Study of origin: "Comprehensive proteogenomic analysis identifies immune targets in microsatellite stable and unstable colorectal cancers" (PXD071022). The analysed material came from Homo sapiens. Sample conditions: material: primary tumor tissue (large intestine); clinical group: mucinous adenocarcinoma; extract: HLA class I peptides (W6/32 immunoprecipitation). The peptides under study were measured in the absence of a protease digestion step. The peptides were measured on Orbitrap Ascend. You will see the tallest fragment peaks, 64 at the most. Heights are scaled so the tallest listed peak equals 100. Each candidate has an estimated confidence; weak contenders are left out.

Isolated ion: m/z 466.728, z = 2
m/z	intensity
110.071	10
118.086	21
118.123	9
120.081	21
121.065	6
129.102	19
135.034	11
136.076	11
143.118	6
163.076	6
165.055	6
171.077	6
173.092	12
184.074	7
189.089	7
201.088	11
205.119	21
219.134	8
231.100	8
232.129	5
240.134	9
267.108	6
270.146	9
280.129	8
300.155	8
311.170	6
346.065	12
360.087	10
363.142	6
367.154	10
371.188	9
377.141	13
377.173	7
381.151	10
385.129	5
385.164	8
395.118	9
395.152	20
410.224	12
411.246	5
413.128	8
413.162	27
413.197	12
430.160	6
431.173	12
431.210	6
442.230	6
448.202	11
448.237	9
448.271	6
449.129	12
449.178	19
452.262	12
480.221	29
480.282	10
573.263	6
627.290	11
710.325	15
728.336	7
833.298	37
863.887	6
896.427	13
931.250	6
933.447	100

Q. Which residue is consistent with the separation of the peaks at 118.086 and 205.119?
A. The gap is 87.033, which matches serine (S), residue mass 87.032.

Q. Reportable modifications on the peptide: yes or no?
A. No, nothing to report.

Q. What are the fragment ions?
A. 118.086 y1, 205.119 y2, 267.108 b2, 381.151 b3, 480.221 b4, 627.290 b5, 728.336 b6, 363.142 b3-H2O, 710.325 b6-H2O, 110.071 immonium H, 120.081 immonium F

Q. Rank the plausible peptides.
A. HENVFTSV
ID confidence: confident, 99%
Could also be: nothing close

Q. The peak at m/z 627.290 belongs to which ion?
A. The signal at m/z 627.290 is annotated b5: the first 5 residues (HENVF), charge 1+.